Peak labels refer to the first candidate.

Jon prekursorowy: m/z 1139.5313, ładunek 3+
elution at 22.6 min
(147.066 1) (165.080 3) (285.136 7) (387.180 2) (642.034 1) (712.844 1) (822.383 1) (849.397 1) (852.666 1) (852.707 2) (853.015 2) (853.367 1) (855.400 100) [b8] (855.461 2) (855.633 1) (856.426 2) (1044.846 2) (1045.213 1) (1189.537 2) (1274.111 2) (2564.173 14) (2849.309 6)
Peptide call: RAPANSEELHWNPESGEFDPHALTDVDAVVN (60%)
Observed mass: 3415.572 Da

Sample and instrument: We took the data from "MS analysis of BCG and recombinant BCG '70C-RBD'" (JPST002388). Recorded for this sample: organism: Mycobacterium bovis BCG; medium: Sauton medium; extract: SDS-PAGE gel band, in-gel trypsin digest. The protease used was trypsin. Measured on TripleTOF 5600.